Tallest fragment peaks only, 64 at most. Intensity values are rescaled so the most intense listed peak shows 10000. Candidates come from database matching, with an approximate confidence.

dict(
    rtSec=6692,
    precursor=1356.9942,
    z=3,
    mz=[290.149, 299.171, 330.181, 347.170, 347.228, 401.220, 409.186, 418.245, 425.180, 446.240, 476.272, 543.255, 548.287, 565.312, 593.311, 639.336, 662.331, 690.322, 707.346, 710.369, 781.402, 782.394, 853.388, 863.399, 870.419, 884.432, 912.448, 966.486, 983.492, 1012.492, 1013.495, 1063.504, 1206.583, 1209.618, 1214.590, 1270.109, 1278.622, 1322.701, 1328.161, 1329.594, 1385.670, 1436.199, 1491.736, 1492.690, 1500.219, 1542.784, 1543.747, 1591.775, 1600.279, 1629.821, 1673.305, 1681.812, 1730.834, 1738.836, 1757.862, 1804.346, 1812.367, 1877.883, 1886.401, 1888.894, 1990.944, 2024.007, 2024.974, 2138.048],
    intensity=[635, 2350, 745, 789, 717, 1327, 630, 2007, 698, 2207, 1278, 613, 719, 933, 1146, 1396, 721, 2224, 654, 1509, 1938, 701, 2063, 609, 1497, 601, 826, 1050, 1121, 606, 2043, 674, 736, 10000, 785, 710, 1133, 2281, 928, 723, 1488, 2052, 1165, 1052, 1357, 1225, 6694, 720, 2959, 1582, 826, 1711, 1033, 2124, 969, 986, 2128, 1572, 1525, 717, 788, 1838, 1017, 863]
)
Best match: GVAAFFNYLSQTDVQQYLHEQSGYLPVTMAAYEVTK (near certain, 99%)
Elemental formula: C186H274N44O57S | Calculated monoisotopic mass: 4067.9615 Da | Precursor error: -0.2 ppm | Share of listed intensity explained: 76% | Cleavages seen: 25 of 35 | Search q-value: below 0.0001 | Source protein: sn-glycerol-3-phosphate-binding periplasmic protein UgpB (Pden_4190, A1B9R0) | Position in protein: 319-354 | Precursor neutral mass: 4067.961 Da
Fragment annotation: y3 347.228, y4 476.272, y5 639.336, y6 710.369, y7 781.402, y8 912.448, y9 1013.495, y11 1209.618, y12 1322.701, y14 1542.784, y15 1629.821, y16 1757.862, y18^2+ 1012.492, y21^2+ 1214.590, y22^2+ 1278.622, y23^2+ 1328.161, y24^2+ 1385.670, y25^2+ 1436.199, y26^2+ 1500.219, y27^2+ 1543.747, y28^2+ 1600.279, y29^2+ 1681.812, y30^2+ 1738.836, y31^2+ 1812.367, b4 299.171, b5 446.240, b6 593.311, b7 707.346, b8 870.419, b9 983.492, y22-NH3^2+ 1270.109, y28-NH3^2+ 1591.775, y29-NH3^2+ 1673.305, b7-NH3 690.322, b8-NH3 853.388, a5 418.245, a6 565.312, AAF internal 290.149, FFN internal 409.186, FNY internal 425.180, YLHE internal 543.255

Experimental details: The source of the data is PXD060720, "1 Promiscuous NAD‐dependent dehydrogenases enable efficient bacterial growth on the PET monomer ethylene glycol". The specimen is from Paracoccus denitrificans SD1. Sample details: material: cells. Proteins were cut into peptides with trypsin. Mass spectrometer: Orbitrap Exploris 480. Fragmentation method: HCD.